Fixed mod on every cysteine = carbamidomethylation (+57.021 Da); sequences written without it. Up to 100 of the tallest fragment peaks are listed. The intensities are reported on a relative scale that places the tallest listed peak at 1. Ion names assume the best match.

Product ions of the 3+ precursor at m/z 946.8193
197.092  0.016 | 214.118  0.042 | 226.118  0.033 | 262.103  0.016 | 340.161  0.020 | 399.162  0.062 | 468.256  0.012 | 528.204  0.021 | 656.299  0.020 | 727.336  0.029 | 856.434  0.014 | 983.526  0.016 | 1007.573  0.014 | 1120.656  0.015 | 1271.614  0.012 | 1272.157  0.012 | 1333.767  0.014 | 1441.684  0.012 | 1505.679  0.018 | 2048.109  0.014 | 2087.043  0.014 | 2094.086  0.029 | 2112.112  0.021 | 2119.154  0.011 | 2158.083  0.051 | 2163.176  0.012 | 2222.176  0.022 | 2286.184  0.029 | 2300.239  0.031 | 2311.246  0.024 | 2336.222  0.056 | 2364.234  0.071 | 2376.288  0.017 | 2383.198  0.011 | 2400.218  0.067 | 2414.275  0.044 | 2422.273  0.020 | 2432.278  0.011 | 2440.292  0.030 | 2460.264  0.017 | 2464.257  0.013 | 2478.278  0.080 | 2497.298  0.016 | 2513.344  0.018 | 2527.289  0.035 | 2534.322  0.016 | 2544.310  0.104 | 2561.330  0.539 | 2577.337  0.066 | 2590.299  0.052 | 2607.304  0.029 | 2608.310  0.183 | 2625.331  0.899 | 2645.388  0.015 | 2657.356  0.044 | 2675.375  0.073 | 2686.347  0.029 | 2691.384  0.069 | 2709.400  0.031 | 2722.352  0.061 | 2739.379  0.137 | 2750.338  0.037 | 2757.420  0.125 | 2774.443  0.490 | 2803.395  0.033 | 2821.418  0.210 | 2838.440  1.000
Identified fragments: 197.092 (b2-NH3); 214.118 (b2); 262.103 (y2); 340.161 (internal NPQ); 399.162 (y3); 468.256 (internal PQNK); 528.204 (y4); 656.299 (y5); 727.336 (y6); 983.526 (y8); 1271.614 (y10); 1333.767 (b12); 1441.684 (y12-CH4SO); 1505.679 (y12); 2048.109 (b18-CH4SO); 2087.043 (y17); 2094.086 (b18-H2O); 2112.112 (b18); 2119.154 (b19-CH4SO); 2158.083 (y18); 2222.176 (y19-CH4SO); 2286.184 (y19); 2311.246 (b20); 2336.222 (y20-CH4SO); 2376.288 (b21-CH4SO); 2383.198 (y20-NH3); 2400.218 (y20); 2422.273 (b21-H2O); 2440.292 (b21); 2513.344 (b22-CH4SO); 2561.330 (y22-CH4SO); 2577.337 (b22); 2607.304 (y22-H2O); 2608.310 (y22-NH3); 2625.331 (y22); 2675.375 (y23-CH4SO); 2691.384 (b23); 2722.352 (y23-NH3); 2739.379 (y23); 2838.440 (prec)
Peptide call: VNPQNKAARLQISM(+15.99)CQKKAKEHNE
Confidence: high, 99%
Elemental formula: C117H200N40O38S2; Theoretical neutral mass: 2837.4389 Da; Share of listed intensity explained: 70%; Backbone bonds with an ion: 15 of 23; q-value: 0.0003; Protein: Peptidyl-prolyl cis-trans isomerase FKBP5 (FKBP5, Q13451); Taxon: Homo sapiens; Precursor neutral mass: 2837.436 Da; Order not shown by the fragments: P3-Q4, A8-I12, S13-M14, C15-Q16

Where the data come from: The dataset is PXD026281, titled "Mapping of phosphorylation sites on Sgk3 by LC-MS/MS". organism=Homo sapiens. Conditions of this sample: strain: HEK 293T cells (expression host); material: purified recombinant Sgk3 protein; extract: GluC digest. The proteins were cleaved with Glu-C. Instrument for these spectra: Q Exactive. Fragment m/z values are singly charged equivalents where a charge could be assigned, and as recorded otherwise.